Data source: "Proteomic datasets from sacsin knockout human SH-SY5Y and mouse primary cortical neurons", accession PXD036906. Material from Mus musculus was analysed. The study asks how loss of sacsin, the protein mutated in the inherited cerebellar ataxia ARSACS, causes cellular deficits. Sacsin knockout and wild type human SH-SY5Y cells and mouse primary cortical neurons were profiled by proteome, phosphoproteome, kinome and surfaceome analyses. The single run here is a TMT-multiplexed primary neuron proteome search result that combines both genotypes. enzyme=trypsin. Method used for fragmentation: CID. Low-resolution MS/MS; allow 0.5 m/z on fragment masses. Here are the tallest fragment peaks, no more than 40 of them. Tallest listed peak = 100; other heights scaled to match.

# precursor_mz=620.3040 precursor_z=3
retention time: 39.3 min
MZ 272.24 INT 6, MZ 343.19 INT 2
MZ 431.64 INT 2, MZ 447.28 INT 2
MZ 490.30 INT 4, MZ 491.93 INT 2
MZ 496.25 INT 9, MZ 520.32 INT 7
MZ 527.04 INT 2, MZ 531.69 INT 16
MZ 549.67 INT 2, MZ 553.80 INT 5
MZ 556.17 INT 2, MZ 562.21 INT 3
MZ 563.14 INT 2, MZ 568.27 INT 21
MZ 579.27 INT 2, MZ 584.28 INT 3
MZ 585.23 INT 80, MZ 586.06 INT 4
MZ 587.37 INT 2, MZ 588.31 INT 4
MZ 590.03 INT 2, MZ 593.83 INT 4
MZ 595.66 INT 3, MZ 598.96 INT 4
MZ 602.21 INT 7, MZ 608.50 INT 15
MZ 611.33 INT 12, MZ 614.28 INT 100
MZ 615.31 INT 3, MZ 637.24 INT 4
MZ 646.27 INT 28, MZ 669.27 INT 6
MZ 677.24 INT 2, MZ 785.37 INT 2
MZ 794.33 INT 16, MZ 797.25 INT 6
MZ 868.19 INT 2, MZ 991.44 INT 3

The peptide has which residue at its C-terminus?
R (arginine).

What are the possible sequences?
(+229.16)-STDEEAEAQTPQAPR
Estimated confidence: 0.99

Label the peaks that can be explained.
272.24 y_2+, 343.19 y_3+, 496.25 b_7++, 531.69 b_8++, 568.27 y_5+, 595.66 b_9++, 614.28 precursor-H2O+++, 637.24 b_10-H2O++, 646.27 b_10++, 669.27 y_6+, 785.37 b_13-H2O++, 794.33 b_13++, 797.25 y_7+, 991.44 b_7+

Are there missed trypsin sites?
Zero.